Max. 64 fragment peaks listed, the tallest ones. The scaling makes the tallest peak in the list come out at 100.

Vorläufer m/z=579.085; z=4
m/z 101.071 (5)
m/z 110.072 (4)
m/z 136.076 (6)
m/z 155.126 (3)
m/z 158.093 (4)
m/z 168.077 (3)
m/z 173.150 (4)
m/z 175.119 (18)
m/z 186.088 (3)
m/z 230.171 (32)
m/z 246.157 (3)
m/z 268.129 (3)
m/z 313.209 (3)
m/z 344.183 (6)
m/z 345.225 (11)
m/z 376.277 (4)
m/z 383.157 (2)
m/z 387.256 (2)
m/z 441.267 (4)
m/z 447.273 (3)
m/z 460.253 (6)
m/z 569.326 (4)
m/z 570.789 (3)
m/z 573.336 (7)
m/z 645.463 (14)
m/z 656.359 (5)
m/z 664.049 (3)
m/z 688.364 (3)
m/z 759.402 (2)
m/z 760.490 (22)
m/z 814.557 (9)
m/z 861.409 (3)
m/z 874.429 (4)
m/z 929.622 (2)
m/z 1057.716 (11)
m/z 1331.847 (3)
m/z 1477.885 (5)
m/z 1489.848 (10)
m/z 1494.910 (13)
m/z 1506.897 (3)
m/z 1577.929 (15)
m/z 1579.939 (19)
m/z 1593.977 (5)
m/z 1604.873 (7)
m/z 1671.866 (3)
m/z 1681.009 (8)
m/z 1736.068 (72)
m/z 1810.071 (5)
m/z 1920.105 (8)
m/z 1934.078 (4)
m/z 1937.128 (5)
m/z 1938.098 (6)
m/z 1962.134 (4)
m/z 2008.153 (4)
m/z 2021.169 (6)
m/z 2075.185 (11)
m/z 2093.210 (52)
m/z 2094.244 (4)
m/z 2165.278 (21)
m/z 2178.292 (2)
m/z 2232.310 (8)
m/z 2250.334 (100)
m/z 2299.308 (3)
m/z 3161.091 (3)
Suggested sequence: [TMT6plex]-M[Oxidation]QQSVYVK[TMT6plex]DDK[TMT6plex]IR (prob. 0.99)
PTMs: a TMT 6/10/11-plex tag on the N-terminus, oxidation on M1, a TMT 6/10/11-plex tag on K8 and a TMT 6/10/11-plex tag on K11; Matched intensity: 29%; Backbone bonds with an ion: 8 of 12; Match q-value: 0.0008; Protein: Kinectin (KTN1, Q86UP2); Location: 671-683; Taxon: Homo sapiens
Ion assignments:
- 101.07: Imm-Q
- 136.08: Imm-Y
- 158.09: y1-NH3
- 175.12: y1
- 230.17: cleaved tag
- 441.27: b2-CH4SO
- 569.33: b3-CH4SO
- 645.46: y3
- 656.36: b4-CH4SO
- 760.49: y4
- 1331.85: y7
- 1477.89: y8-NH3
- 1489.85: b9-CH4SO
- 1494.91: y8
- 1593.98: y9
- 1604.87: b10-CH4SO
- 1681.01: y10
- 1920.11: y12-NH3
- 1937.13: y12
- 1962.13: b11-CH4SO

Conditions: Species of origin: Homo sapiens. Sample details: strain: iPSC line with NKX2-1 GFP and SFTPC tdTomato reporters; material: iPSC-derived alveolar epithelial type 2 cells; genotype: doxycycline-inducible KRAS G12D in AAVS1; extract: whole proteome; tmt mix: doxycycline vs vehicle. Protease used: trypsin. Instrument: Q Exactive HF-X. Peaks come from MaxQuant's processed lists, in which most multiply charged fragments are given as 1+.